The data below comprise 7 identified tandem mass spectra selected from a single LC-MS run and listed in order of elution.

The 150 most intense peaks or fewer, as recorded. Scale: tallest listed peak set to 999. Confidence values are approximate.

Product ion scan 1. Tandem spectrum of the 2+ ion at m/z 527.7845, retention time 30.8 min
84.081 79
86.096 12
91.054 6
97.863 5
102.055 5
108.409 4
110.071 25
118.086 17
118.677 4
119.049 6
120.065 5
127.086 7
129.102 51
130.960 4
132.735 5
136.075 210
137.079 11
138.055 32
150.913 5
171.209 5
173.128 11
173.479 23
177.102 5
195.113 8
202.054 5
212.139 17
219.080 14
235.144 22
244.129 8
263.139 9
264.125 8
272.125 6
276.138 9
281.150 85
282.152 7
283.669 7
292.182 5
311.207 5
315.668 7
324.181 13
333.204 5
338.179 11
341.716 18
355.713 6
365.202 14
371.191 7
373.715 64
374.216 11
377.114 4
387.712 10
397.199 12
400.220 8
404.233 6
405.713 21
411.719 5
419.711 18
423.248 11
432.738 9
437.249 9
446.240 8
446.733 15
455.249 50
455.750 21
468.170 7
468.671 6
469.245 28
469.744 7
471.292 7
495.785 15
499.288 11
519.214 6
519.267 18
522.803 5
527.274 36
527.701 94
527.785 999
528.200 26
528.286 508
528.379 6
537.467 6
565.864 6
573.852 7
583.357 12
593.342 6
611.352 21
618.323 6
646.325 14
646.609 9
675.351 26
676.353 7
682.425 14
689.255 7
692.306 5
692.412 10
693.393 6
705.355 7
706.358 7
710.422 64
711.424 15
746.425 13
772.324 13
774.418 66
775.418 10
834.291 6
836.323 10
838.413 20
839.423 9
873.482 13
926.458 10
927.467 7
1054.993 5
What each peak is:
118.086 y1+
281.150 y2+
926.458 y8+
276.138 b2+
404.233 b3+
675.351 b6+
338.179 b6++
774.418 b7+
387.712 b7++
469.245 b8++
263.139 y2-H2O+
212.139 b2-CH4SO+
611.352 b6-CH4SO+
710.422 b7-CH4SO+
873.482 b8-CH4SO+
746.425 a7+
495.785 prec-CH4SO++
527.785 prec++
272.125 internal-DGV
371.191 internal-DGVV
400.220 internal-KDGV
84.081 Imm-K-NH3
136.075 Imm-Y
137.079 Imm-Y 13C
282.152 y2+ 13C
469.744 b8++ 13C
528.286 prec++ 13C
676.353 b6+ 13C
711.424 b7-CH4SO+ 13C
775.418 b7+ 13C
927.467 y8+ 13C
Leading candidate: KM(ox)KDGVVYV
Probability: 99%
Theoretical neutral mass: 1053.5529 Da
Species: Homo sapiens

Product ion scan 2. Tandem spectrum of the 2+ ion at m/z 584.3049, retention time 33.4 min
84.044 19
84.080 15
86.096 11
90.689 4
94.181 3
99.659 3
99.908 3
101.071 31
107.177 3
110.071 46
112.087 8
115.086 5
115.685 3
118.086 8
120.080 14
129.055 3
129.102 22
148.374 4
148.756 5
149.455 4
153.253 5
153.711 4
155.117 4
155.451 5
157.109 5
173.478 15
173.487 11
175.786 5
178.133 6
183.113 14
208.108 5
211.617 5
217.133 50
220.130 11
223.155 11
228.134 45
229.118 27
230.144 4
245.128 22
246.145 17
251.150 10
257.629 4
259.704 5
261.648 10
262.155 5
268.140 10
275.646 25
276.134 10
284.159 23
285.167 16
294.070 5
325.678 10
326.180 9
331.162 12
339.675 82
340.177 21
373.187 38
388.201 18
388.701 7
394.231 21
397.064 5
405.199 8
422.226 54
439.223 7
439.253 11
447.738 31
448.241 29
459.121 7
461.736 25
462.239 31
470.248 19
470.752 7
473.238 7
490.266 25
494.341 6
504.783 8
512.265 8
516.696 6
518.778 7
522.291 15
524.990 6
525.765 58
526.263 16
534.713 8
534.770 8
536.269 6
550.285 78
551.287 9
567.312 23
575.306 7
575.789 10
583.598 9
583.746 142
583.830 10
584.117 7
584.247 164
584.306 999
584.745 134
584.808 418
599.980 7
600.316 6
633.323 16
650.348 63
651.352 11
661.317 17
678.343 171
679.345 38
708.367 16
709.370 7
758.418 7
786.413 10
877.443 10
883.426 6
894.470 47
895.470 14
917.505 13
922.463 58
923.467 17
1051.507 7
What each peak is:
118.086 y1+
246.145 y2+
490.266 y4+
285.167 b2+
422.226 b3+
550.285 b4+
275.646 b4++
678.343 b5+
339.675 b5++
388.201 b6++
922.463 b7+
461.736 b7++
525.765 b8++
228.134 y2-H2O+
229.118 y2-NH3+
473.238 y4-NH3+
268.140 b2-NH3+
405.199 b3-NH3+
661.317 b5-NH3+
331.162 b5-NH3++
394.231 a3+
522.291 a4+
650.348 a5+
894.470 a7+
575.789 prec-NH3++
584.306 prec++
217.133 internal-PF-CO
245.128 internal-PF
276.134 internal-FQ
373.187 internal-QPF
84.044 Imm-Q-NH3
101.071 Imm-Q
110.071 Imm-H
112.087 Imm-R-NH3
120.080 Imm-F
340.177 b5++ 13C
388.701 b6++ 13C
526.263 b8++ 13C
551.287 b4+ 13C
584.808 prec++ 13C
651.352 a5+ 13C
679.345 b5+ 13C
895.470 a7+ 13C
923.467 b7+ 13C
Leading candidate: RQHQQPFQV
Probability: 99%
Theoretical neutral mass: 1166.5945 Da
Species: Homo sapiens

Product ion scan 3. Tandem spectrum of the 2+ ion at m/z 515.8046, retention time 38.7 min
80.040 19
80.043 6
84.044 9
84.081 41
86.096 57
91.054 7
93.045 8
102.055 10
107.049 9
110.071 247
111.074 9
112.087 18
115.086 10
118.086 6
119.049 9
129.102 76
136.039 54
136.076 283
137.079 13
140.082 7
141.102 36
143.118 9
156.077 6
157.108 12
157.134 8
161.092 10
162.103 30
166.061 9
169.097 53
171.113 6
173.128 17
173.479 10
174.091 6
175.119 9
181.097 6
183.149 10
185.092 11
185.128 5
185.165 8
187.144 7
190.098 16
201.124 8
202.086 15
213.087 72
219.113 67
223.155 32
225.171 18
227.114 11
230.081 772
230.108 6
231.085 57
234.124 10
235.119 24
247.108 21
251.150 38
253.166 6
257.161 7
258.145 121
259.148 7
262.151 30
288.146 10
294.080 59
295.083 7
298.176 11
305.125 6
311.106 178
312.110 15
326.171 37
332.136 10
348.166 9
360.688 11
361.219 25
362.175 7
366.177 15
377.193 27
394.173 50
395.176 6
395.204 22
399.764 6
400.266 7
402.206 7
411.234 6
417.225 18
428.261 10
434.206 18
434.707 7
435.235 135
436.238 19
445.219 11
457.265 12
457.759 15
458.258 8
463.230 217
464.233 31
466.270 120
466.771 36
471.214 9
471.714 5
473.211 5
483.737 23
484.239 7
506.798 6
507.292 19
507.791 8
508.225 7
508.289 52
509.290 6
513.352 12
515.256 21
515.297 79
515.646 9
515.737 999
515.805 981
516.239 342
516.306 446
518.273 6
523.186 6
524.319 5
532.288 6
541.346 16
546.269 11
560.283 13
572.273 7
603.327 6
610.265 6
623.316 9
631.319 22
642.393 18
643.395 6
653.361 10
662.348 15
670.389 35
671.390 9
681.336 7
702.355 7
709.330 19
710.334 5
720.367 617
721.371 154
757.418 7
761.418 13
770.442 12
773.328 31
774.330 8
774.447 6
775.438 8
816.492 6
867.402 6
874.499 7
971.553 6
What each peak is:
118.086 y1+
361.219 y3+
761.418 y7+
874.499 y8+
428.261 b4+
541.346 b5+
670.389 b6+
757.418 b7+
457.265 b8++
257.161 y2-NH3+
253.166 b2-NH3+
411.234 b4-NH3+
524.319 b5-NH3+
653.361 b6-NH3+
400.266 a4+
513.352 a5+
642.393 a6+
506.798 prec-H2O++
507.292 prec-NH3++
515.805 prec++
84.044 Imm-E-H2O
86.096 Imm-L/I
102.055 Imm-E
112.087 Imm-R-NH3
507.791 prec-NH3++ 13C
516.306 prec++ 13C
643.395 a6+ 13C
671.390 b6+ 13C
Leading candidate: RLSALESRV
Probability: 85%
Not ruled out: RIGLTESRV [5%]
Theoretical neutral mass: 1029.5931 Da
Species: Homo sapiens
Further peaks fit a co-eluting peptide: YM(ox)PDLHPAA, 2+, precursor 515.74. Ions: y2+ 161.092, y3+ 258.145, b2+ 311.106, y4+ 395.204, y5+ 508.289, b4+ 523.186, y6+ 623.316, y7+ 720.367, b6+ 773.328, y8+ 867.402

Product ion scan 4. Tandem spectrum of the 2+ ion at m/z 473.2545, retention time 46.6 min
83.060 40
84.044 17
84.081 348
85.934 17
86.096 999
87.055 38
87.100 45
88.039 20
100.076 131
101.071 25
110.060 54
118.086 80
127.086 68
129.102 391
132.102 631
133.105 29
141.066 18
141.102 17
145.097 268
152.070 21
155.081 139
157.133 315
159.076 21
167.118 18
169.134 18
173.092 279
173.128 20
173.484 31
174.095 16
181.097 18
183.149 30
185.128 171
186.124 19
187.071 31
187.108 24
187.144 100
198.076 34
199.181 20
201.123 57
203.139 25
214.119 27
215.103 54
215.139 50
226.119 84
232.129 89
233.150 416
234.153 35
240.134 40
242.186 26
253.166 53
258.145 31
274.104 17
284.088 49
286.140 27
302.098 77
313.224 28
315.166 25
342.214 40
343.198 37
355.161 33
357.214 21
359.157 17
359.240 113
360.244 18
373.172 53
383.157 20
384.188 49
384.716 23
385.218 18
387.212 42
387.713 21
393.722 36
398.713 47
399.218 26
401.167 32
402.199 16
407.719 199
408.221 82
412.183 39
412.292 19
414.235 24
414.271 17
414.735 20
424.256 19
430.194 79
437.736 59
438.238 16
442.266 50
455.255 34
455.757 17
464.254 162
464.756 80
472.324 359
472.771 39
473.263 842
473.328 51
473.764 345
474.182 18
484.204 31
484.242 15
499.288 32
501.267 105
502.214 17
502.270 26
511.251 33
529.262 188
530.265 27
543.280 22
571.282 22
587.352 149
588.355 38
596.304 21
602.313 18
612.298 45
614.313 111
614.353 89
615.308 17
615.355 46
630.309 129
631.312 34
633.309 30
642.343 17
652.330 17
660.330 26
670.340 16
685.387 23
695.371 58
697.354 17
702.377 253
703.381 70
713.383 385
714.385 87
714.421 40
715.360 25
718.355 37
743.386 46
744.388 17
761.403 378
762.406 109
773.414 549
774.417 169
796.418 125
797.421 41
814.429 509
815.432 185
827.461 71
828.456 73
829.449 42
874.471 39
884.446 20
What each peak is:
132.102 y1+
203.139 y2+
359.240 y3+
587.352 y5+
702.377 y6+
773.414 y7+
387.212 y7++
874.471 y8+
437.736 y8++
173.092 b2+
359.157 b4+
185.128 y2-H2O+
342.214 y3-NH3+
155.081 b2-H2O+
226.119 b3-H2O+
145.097 a2+
302.098 internal-ADD
385.218 internal-DIR
86.096 Imm-L/I
88.039 Imm-D
87.100 Imm-L/I 13C
133.105 y1+ 13C
174.095 b2+ 13C
360.244 y3+ 13C
387.713 y7++ 13C
438.238 y8++ 13C
588.355 y5+ 13C
703.381 y6+ 13C
774.417 y7+ 13C
Leading candidate: ATADDIRAL
Probability: 99%
Theoretical neutral mass: 944.4927 Da
Species: Homo sapiens

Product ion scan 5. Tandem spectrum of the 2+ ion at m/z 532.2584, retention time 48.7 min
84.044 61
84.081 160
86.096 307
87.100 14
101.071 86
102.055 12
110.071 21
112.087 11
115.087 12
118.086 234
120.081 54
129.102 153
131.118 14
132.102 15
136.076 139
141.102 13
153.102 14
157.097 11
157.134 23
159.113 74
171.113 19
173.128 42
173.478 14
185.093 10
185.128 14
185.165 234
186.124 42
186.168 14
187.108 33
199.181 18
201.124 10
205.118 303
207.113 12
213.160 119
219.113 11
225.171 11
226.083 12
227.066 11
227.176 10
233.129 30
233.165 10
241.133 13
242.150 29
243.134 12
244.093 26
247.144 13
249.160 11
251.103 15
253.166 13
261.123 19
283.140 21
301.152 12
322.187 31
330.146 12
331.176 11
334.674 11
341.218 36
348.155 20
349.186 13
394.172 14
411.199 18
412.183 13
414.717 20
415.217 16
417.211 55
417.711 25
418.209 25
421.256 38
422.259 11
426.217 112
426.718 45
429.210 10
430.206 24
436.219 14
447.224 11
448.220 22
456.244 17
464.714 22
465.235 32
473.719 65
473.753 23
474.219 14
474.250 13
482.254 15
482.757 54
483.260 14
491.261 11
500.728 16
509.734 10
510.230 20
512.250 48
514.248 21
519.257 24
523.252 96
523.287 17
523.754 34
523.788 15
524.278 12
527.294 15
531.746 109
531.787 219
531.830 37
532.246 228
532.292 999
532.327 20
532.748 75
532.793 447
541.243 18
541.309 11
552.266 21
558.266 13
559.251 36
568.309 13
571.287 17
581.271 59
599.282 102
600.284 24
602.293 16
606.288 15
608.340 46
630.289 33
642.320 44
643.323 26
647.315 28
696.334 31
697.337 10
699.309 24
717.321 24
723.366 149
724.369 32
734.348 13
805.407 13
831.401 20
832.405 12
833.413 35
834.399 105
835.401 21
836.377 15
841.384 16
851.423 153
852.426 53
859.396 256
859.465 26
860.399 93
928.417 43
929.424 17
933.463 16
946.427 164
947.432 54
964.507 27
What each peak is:
118.086 y1+
205.118 y2+
465.235 y4+
552.266 y5+
186.124 b2+
349.186 b3+
512.250 b4+
599.282 b5+
696.334 b6+
859.396 b7+
430.206 b7++
946.427 b8+
473.719 b8++
187.108 y2-H2O+
447.224 y4-H2O+
331.176 b3-H2O+
581.271 b5-H2O+
841.384 b7-H2O+
928.417 b8-H2O+
464.714 b8-H2O++
571.287 a5+
831.401 a7+
523.252 prec-H2O++
330.146 internal-YSP-H2O
348.155 internal-YSP
84.081 Imm-K-NH3
136.076 Imm-Y
474.219 b8++ 13C
523.754 prec-H2O++ 13C
600.284 b5+ 13C
697.337 b6+ 13C
832.405 a7+ 13C
860.399 b7+ 13C
929.424 b8-H2O+ 13C
947.432 b8+ 13C
Leading candidate: KGYYSPYSV
Probability: 99%
Theoretical neutral mass: 1062.5022 Da
Species: Homo sapiens
Further peaks fit a co-eluting peptide: VLQDGKFASV, 2+, precursor 532.29. Ions: b2+ 213.160, b3+ 341.218, b4+ 456.244, y6+ 608.340, y7+ 723.366, y8+ 851.423, b8+ 859.465, y9+ 964.507

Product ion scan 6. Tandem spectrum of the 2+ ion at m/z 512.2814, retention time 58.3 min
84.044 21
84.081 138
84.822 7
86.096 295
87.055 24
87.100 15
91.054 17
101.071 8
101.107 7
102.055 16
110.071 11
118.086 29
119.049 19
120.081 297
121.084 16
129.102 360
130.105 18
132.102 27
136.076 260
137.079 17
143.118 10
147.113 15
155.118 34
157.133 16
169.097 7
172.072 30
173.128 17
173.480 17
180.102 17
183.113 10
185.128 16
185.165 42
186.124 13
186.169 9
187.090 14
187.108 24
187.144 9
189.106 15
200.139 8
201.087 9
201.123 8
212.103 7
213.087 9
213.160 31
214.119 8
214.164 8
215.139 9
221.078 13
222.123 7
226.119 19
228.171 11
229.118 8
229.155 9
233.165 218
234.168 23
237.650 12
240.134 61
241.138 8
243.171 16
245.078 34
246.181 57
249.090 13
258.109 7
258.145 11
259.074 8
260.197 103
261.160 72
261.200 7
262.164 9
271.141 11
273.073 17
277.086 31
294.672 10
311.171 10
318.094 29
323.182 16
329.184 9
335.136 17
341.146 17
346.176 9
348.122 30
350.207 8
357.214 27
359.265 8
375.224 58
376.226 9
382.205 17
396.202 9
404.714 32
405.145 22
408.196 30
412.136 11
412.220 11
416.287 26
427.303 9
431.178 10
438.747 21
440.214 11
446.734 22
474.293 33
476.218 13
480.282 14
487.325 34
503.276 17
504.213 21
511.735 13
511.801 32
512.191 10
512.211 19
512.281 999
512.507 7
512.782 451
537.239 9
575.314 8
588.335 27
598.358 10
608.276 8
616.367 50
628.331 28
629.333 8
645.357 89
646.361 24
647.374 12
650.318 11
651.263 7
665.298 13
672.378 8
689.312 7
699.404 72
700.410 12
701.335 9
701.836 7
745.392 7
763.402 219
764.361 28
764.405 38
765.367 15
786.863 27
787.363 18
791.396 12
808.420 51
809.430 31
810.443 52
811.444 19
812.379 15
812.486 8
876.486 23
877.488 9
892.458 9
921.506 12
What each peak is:
132.102 y1+
260.197 y2+
359.265 y3+
416.287 y4+
487.325 y5+
616.367 y6+
763.402 y7+
382.205 y7++
876.486 y8+
438.747 y8++
261.160 b2+
408.196 b3+
537.239 b4+
608.276 b5+
665.298 b6+
764.361 b7+
892.458 b8+
446.734 b8++
243.171 y2-NH3+
598.358 y6-H2O+
699.404 y7-CH4SO+
745.392 y7-H2O+
350.207 y7-CH4SO++
812.486 y8-CH4SO+
233.165 a2+
480.282 prec-CH4SO++
503.276 prec-H2O++
512.281 prec++
258.109 internal-EAG
348.122 internal-M(ox)EA
405.145 internal-M(ox)EAG
84.044 Imm-E-H2O
84.081 Imm-K-NH3
86.096 Imm-L/I
101.107 Imm-K
102.055 Imm-E
120.081 Imm-F
87.100 Imm-L/I 13C
121.084 Imm-F 13C
234.168 a2+ 13C
261.200 y2+ 13C
262.164 b2+ 13C
512.782 prec++ 13C
700.410 y7-CH4SO+ 13C
764.405 y7+ 13C
765.367 b7+ 13C
877.488 y8+ 13C
Leading candidate: FIM(ox)EAGVKL
Probability: 99%
Theoretical neutral mass: 1022.5471 Da
Species: Homo sapiens

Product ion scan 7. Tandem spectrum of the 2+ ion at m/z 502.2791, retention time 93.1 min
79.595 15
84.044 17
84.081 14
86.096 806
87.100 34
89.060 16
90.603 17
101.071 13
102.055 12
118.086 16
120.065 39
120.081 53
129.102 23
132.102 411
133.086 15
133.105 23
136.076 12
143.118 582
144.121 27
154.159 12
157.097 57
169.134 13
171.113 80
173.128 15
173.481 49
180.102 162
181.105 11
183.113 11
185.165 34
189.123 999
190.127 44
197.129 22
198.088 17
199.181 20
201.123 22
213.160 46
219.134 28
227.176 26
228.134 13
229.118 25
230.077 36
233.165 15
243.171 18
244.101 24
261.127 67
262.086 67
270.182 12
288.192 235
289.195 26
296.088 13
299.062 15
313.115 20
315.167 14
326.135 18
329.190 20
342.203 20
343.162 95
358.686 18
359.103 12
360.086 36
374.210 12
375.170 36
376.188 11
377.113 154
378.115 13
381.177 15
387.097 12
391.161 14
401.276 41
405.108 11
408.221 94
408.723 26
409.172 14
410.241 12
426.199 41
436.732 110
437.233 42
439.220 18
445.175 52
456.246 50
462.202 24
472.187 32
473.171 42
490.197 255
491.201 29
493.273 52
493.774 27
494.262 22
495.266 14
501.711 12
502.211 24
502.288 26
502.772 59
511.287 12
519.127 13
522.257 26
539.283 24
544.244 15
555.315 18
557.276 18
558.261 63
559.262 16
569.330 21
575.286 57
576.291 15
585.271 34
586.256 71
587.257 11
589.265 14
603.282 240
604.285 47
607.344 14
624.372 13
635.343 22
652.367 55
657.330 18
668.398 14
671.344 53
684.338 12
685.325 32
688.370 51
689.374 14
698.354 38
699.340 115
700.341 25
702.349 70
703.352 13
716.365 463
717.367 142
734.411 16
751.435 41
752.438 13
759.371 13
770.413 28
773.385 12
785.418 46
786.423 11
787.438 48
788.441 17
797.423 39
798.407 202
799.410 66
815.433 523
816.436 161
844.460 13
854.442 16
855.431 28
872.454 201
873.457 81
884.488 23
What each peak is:
132.102 y1+
189.123 y2+
288.192 y3+
401.276 y4+
261.127 b2+
375.170 b3+
490.197 b4+
603.282 b5+
716.365 b6+
815.433 b7+
872.454 b8+
171.113 y2-H2O+
270.182 y3-H2O+
197.129 b2-CH4SO+
426.199 b4-CH4SO+
472.187 b4-H2O+
473.171 b4-NH3+
539.283 b5-CH4SO+
585.271 b5-H2O+
586.256 b5-NH3+
652.367 b6-CH4SO+
698.354 b6-H2O+
699.340 b6-NH3+
751.435 b7-CH4SO+
797.423 b7-H2O+
798.407 b7-NH3+
854.442 b8-H2O+
855.431 b8-NH3+
462.202 a4+
575.286 a5+
688.370 a6+
787.438 a7+
844.460 a8+
493.273 prec-H2O++
129.102 internal-VG-CO
157.097 internal-VG
185.165 internal-LV-CO
199.181 internal-LL-CO
201.123 internal-DL-CO
213.160 internal-LV
227.176 internal-LL
229.118 internal-DL
230.077 internal-ND
262.086 internal-M(ox)N
342.203 internal-DLL
343.162 internal-NDL
377.113 internal-M(ox)ND
456.246 internal-NDLL
86.096 Imm-L/I
87.100 Imm-L/I 13C
133.105 y1+ 13C
190.127 y2+ 13C
289.195 y3+ 13C
378.115 internal-M(ox)ND 13C
491.201 b4+ 13C
493.774 prec-H2O++ 13C
576.291 a5+ 13C
587.257 b5-NH3+ 13C
604.285 b5+ 13C
689.374 a6+ 13C
700.341 b6-NH3+ 13C
717.367 b6+ 13C
752.438 b7-CH4SO+ 13C
788.441 a7+ 13C
799.410 b7-NH3+ 13C
816.436 b7+ 13C
873.457 b8+ 13C
Leading candidate: LM(ox)NDLLVGI
Probability: 99%
Theoretical neutral mass: 1002.5420 Da
Species: Homo sapiens

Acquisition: Derived from Homo sapiens. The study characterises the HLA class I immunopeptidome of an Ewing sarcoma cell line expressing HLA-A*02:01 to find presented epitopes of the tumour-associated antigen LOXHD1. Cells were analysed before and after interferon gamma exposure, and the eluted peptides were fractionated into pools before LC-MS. Experimental condition: run type: fraction series; strain: SK-N-MC expressing HLA-A*02:01; material: cells; health: Ewing sarcoma; treatment: interferon gamma; dose: 100 IU/mL; time: 24 h; extract: HLA class I peptides (bb7.2 immunoprecipitation); fraction: 6. The spectra come from peptides that were not subjected to protease digestion. Run on Orbitrap Fusion, fragmented with HCD.